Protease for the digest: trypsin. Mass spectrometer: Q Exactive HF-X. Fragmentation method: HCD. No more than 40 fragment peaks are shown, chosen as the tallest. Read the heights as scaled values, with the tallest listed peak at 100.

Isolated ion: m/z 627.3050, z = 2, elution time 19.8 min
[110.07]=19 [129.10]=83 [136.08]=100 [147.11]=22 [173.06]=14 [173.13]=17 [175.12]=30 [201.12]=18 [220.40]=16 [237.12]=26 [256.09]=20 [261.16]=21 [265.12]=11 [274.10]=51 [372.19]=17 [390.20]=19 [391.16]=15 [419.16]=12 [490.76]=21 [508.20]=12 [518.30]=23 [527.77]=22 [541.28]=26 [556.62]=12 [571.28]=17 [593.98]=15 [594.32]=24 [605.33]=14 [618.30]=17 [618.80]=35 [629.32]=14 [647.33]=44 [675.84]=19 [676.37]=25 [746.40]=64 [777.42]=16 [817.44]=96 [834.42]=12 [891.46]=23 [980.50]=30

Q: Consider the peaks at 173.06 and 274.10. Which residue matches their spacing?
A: The gap equals 101.04 and corresponds to threonine (T), which has a residue mass of 101.05.

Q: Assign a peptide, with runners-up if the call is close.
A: GDTYAVEKEGGK
Chance of being right: 0.99

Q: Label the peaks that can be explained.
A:
129.10,y1-H2O
136.08,imm(Y)
147.11,y1
173.06,b2
237.12,internal-TY-CO
256.09,b3-H2O
261.16,y3
265.12,internal-TY
274.10,b3
372.19,y4-H2O
390.20,y4
490.76,y9(2+)
508.20,b5
518.30,y5
541.28,y10(2+)
618.30,p-H2O(2+)
629.32,y6-H2O
647.33,y6
746.40,y7
817.44,y8
980.50,y9

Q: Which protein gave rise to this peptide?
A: Protein KHNYN (KHNYN, O15037), residues 250 to 261.

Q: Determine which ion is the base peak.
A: The signal at m/z 136.08 corresponds to imm(Y), namely the immonium ion of tyrosine.

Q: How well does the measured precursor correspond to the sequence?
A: Error +1.5 ppm vs. calculated m/z 627.3040.